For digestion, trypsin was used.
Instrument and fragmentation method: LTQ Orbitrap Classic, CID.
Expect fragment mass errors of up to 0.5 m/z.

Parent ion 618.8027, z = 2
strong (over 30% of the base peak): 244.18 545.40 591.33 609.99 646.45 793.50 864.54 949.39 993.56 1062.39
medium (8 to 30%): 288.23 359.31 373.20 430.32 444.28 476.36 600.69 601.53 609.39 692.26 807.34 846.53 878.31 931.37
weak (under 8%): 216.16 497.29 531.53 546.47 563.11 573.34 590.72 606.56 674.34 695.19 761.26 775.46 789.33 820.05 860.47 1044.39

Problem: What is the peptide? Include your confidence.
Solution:
1. GWEAFTDAAIR (very high)

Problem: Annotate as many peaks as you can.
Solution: y6+ at 646.45, y7+ at 793.50, p-H2O++ at 609.99, y8+ at 864.54, y9+ at 993.56, y5+ at 545.40, b5+ at 591.33, b9+ at 949.39, b2+ at 244.18, b4+ at 444.28, y2+ at 288.23, b6+ at 692.26, y3+ at 359.31, b8+ at 878.31, b3+ at 373.20, y4+ at 430.32, y8-H2O+ at 846.53, b9-H2O+ at 931.37, b7+ at 807.34, a2+ at 216.16, b10-H2O+ at 1044.39, b5-H2O+ at 573.34, y7-H2O+ at 775.46, y9++ at 497.29, b8-H2O+ at 860.47, b6-H2O+ at 674.34, b7-H2O+ at 789.33, y5+ isotope at 546.47

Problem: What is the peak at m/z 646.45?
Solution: That peak, m/z 646.45, is y6+: the last 6 residues (TDAAIR), charge 1+.

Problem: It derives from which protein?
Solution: Uracil-DNA glycosylase (ung, Q8A5V6), residues 140 to 150.